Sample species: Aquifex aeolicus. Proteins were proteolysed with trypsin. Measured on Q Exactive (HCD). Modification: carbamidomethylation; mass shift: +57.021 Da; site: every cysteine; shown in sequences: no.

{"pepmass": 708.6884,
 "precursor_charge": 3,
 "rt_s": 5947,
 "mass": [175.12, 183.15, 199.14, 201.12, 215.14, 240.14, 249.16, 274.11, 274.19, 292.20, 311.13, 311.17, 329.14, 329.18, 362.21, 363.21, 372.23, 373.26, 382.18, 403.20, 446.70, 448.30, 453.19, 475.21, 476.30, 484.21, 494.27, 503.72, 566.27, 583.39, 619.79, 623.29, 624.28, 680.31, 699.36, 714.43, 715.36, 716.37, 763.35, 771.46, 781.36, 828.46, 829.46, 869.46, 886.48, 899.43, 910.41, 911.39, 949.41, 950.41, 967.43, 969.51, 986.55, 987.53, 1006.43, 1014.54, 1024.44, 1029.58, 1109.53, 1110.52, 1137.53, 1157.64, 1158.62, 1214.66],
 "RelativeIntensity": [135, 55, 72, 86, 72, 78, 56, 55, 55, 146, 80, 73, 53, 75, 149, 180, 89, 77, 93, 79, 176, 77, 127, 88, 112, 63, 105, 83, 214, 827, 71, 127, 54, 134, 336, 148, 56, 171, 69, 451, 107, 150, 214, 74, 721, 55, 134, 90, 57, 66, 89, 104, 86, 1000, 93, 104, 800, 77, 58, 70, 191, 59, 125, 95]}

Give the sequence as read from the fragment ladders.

The precursor is at m/z 708.6884, its charge is 3+, and its neutral mass is 2123.043 Da.

y series, C-terminal residue first, counted from water plus a proton (19.018):
y1 175.12: +156.10 = R
y2 274.19: +99.07 = V
y3 373.26: +99.07 = V
y5 583.39: +210.13 = a gap consistent with L/I + P
y6 714.43: +131.04 = M
y7 771.46: +57.03 = G
y8 886.48: +115.02 = maybe D
y9 987.53: +101.05 = T
y11 1157.64: +170.11 = a gap consistent with A + V, or G + L/I
y12 1214.66: +57.02 = G
From the last y ion up to MH+: 909.39 = a gap of unknown composition

b series, read from the N-terminus, beginning at a proton (1.007):
b? 453.19: +452.18 = a gap of unknown composition
b? 566.27: +113.08 = L/I
b? 623.29: +57.02 = G
b? 680.31: +57.02 = G
b? 781.36: +101.05 = T
b? 910.41: +129.05 = E
b? 967.43: +57.02 = G
b? 1024.44: +57.01 = G
b? 1137.53: +113.09 = L/I

Combined: <gap 452.18>LGGTEGGLT<gap 115.02>GM<gap 210.13>VVR. These steps give only the mass of each gap. Any L could be I.

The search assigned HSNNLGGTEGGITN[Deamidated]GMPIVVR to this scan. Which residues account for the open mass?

HSNN accounts for the 452.18 gap (calc. 452.177).
N[Deamidated] accounts for the 115.02 gap (calc. 115.027).
PI accounts for the 210.13 gap (calc. 210.137).
The whole peptide comes to 2123.043 Da, against 2123.043 measured.

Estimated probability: 0.99
Ion assignments: {"y9": 987.53, "y5": 583.39, "b11": 1024.44, "y8": 886.48, "y7": 771.46, "b5": 566.27, "b12": 1137.53, "b9-H2O²⁺": 446.70, "y6": 714.43, "y5²⁺": 292.20, "y1": 175.12, "b7": 680.31, "b9": 910.41, "b6": 623.29, "b4": 453.19, "b8": 781.36, "y9²⁺": 494.27, "y9-H2O": 969.51, "y12": 1214.66, "b8-H2O²⁺": 382.18, "b11-H2O": 1006.43, "b10": 967.43, "b10-H2O²⁺": 475.21, "b11-H2O²⁺": 503.72, "y3": 373.26, "int LGGT": 329.18, "y8-NH3": 869.46, "int VV": 199.14, "int IT": 215.14, "b13²⁺": 619.79, "b8-H2O": 763.35, "b10-H2O M+1": 950.41, "b10²⁺": 484.21, "y11": 1157.64, "a12": 1109.53, "b10-H2O": 949.41, "int TN[Deamidated]G": 274.11, "y2": 274.19}